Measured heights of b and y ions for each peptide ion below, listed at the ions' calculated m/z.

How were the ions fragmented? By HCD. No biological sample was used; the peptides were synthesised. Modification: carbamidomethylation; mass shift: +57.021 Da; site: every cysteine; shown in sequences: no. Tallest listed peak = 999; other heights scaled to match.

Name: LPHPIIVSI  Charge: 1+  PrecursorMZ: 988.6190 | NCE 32
211.144 350 b2
348.203 999 b3
445.256 180 b4
558.340 280 b5
641.423 180 y6
671.424 260 b6
778.482 220 y7

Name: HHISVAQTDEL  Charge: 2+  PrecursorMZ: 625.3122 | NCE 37
132.102 290 y1
261.145 80 y2
275.125 999 b2
287.658 100 b5++
323.177 290 b6++
387.206 210 b7++
388.209 599 b3
437.730 80 b8++
475.241 300 b4
495.244 60 b9++
574.310 599 b5
645.347 889 b6
773.405 390 b7
874.453 60 b8
989.480 290 b9
1118.522 100 b10

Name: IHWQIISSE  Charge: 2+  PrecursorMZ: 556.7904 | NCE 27
148.060 609 y1
235.092 739 y2
251.150 140 b2
283.148 10 b4++
322.124 450 y3
339.690 40 b5++
396.232 40 b6++
435.209 90 y4
437.230 140 b3
439.748 60 b7++
548.293 30 y5
565.288 410 b4
678.372 999 b5
791.456 729 b6
878.488 210 b7
965.520 60 b8

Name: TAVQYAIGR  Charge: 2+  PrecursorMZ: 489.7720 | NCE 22
173.092 569 b2
175.119 20 y1
232.140 160 y2
272.160 330 b3
345.224 110 y3
354.195 100 y6++
400.219 170 b4
403.730 679 y7++
416.262 360 y4
439.248 40 y8++
563.282 90 b5
579.325 899 y5
634.320 60 b6
707.383 999 y6
747.404 50 b7
806.452 569 y7
877.489 40 y8

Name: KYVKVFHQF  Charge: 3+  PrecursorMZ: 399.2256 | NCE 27
166.086 999 y1
260.168 20 b4++
292.166 102 b2
294.145 387 y2
309.702 102 b5++
339.174 143 y5++
391.234 489 b3
403.221 387 y6++
431.204 448 y3
451.766 938 b7++
452.756 367 y7++
515.795 265 b8++
519.329 224 b4
534.287 938 y8++
578.272 612 y4
677.341 347 y5
805.436 326 y6
904.504 61 y7

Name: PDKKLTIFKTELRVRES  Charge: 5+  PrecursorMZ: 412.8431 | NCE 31
106.050 50 y1
213.087 230 b2
235.142 60 b4++
291.684 70 b5++
330.517 20 y8+++
341.182 50 b3
342.208 30 b6++
373.216 20 y9+++
380.227 490 y6++
391.194 20 y3
398.750 90 b7++
422.238 100 y10+++
444.749 330 y7++
459.933 50 y11+++
469.277 40 b4
472.284 50 b8++
490.262 40 y4
493.616 100 y12+++
495.272 999 y8++
531.310 40 y13+++
536.332 30 b9++
559.320 460 y9++
574.009 50 y14+++
582.361 20 b5
632.854 569 y10++
683.409 30 b6
689.396 80 y11++
739.920 80 y12++
796.493 40 b7

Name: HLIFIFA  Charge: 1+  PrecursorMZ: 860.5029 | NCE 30
237.123 50 y2
251.150 999 b2
350.207 30 y3
364.234 639 b3
511.303 699 b4
624.387 360 b5
771.455 70 b6

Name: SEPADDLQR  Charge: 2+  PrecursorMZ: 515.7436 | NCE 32
175.119 40 y1
217.082 160 b2
303.178 30 y2
407.706 999 y7++
416.262 70 y3
531.289 100 y4
646.315 270 y5
717.353 320 y6
814.405 569 y7

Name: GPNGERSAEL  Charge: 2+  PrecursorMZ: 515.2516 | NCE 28
132.102 353 y1
155.081 294 b2
261.145 88 y2
269.124 88 b3
326.146 59 b4
385.183 73 b8++
438.215 15 y8++
449.704 705 b9++
455.188 15 b5
486.741 529 y9++
575.315 147 y5
611.290 88 b6
698.322 73 b7
704.357 162 y6
761.379 838 y7
769.359 514 b8
875.422 999 y8
898.401 705 b9

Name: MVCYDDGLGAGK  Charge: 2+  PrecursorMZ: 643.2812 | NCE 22
147.113 10 y1
204.134 70 y2
231.116 460 b2
275.171 10 y3
332.193 80 y4
391.147 300 b3
502.298 70 y6
528.227 929 y10++
554.210 30 b4
577.761 140 y11++
617.325 70 y7
669.237 20 b5
732.352 250 y8
784.264 10 b6
895.416 470 y9
954.370 10 b8
1055.446 999 y10
1082.428 30 b10
1154.515 60 y11

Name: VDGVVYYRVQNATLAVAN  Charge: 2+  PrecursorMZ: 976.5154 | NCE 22
133.061 60 y1
204.098 120 y2
272.124 30 b3
303.166 120 y3
371.193 100 b4
374.203 140 y4
470.261 60 b5
487.287 60 y5
588.335 50 y6
633.324 40 b6
647.333 10 b11++
659.372 20 y7
682.852 50 b12++
733.375 160 b13++
773.415 20 y8
789.917 220 b14++
796.388 20 b7
825.436 999 b15++
874.970 390 b16++
901.474 60 y9
910.489 170 b17++
952.489 30 b8
1051.557 50 b9
1156.643 30 y11
1179.616 80 b10
1293.659 40 b11
1319.707 30 y12
1364.696 70 b12
1465.743 60 b13
1482.770 40 y13
1578.828 110 b14
1581.838 20 y14
1649.865 100 b15
1748.933 20 b16